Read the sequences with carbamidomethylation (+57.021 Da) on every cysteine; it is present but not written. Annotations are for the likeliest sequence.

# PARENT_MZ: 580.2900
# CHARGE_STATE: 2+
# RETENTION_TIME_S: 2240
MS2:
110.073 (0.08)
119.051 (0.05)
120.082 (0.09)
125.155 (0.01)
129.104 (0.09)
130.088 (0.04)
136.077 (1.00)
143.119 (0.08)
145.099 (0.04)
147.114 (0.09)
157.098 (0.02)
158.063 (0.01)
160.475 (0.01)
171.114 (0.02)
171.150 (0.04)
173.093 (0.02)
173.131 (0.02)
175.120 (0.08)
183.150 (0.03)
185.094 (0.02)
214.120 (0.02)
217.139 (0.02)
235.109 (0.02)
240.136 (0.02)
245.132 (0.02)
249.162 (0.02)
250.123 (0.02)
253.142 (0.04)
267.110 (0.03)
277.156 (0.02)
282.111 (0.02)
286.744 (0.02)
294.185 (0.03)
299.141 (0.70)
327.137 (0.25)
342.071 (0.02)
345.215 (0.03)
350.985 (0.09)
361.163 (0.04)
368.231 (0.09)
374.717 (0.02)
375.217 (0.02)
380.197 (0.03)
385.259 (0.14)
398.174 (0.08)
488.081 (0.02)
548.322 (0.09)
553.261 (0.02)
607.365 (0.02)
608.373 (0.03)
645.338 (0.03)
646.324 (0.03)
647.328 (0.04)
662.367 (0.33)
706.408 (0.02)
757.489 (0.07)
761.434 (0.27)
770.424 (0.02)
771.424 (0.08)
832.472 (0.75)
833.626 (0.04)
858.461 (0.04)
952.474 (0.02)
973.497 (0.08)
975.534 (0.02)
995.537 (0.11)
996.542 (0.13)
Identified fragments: 136.08: imm. Y, 143.12: int AV-CO, 171.11: int AV, 175.12: y1, 214.12: int VN, 235.11: int YA, 299.14: a2, 327.14: b2, 368.23: y3-NH3, 385.26: y3, 398.17: b3, 548.32: y4, 645.34: y5-NH3, 662.37: y5, 761.43: y6, 832.47: y7, 995.54: y8, 996.54: y8 M+1
Peptide candidates: {"YYAVNYPLR picked at isotope +1": "90%"}
Elemental formula: C56H79N13O14
Calculated monoisotopic mass: 1157.5869 Da
Share of listed intensity explained: 71%
Protein match: Histone deacetylase 1 (HDAC1, Q13547)
Position in protein: 221-229
Taxon: Homo sapiens
Measured neutral mass: 1158.565 Da (M+1 peak)
Residues whose order the peaks leave open: P7-L8

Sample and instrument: Source species: Homo sapiens. The peptides come from proteins digested with trypsin. Ions fragmented via HCD.